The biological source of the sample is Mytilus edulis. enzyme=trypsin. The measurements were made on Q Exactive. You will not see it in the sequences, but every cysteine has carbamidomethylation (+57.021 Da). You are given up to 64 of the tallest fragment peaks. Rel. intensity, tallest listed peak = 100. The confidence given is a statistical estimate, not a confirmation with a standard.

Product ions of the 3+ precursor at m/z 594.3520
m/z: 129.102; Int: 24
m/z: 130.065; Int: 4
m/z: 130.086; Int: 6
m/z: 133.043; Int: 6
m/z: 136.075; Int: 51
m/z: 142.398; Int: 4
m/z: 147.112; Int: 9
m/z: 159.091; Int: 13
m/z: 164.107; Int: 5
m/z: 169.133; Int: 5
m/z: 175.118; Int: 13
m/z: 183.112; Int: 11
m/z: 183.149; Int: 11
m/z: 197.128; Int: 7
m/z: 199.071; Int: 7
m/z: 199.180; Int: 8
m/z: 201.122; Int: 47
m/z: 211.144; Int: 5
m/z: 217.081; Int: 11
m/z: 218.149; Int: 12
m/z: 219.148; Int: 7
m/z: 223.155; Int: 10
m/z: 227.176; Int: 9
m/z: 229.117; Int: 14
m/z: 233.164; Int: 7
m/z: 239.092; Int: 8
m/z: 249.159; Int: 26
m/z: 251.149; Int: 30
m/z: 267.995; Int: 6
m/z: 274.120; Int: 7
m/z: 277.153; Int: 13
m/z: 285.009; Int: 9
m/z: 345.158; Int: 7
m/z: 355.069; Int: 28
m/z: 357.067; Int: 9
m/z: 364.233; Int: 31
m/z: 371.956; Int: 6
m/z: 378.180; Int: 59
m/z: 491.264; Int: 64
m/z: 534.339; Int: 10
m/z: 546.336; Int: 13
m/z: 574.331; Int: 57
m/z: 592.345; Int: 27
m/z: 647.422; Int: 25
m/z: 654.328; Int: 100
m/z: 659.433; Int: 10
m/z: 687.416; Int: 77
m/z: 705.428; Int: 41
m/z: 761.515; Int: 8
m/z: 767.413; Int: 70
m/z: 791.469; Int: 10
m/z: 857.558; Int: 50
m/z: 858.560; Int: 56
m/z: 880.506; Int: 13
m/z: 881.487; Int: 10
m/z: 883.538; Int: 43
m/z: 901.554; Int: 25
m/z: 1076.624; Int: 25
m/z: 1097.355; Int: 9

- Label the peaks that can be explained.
  y1-H2O	129.10
y1-NH3	130.09
immonium C(cam)	133.04
immonium Y	136.08
y1	147.11
int PV-CO	169.13
int LP-CO	183.15
int PV	197.13
int IL-CO	199.18
a2	201.12
int LP	211.14
y2	218.15
int LH-CO	223.16
int IL	227.18
b2	229.12
int LY-CO	249.16
int LH	251.15
int LC	274.12
int LY	277.15
int LCA	345.16
int ILH	364.23
y3	378.18
y4	491.26
b5-H2O	574.33
b5	592.35
y5	654.33
b6-H2O	687.42
b6	705.43
y6	767.41
y7	880.51
b8-H2O	883.54
b8	901.55
y9	1076.62

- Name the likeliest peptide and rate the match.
  EVILHLPVILYLCAK, confident

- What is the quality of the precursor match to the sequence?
  Computed m/z 594.3513, giving +1.2 ppm error.

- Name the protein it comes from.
  Mitochondrial fission factor (MEDL_50433, A0A8S3U2X7), residues 203 to 217.

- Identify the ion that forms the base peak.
  What appears at m/z 654.328 is y5, namely the last 5 residues (YLCAK), charge 1+.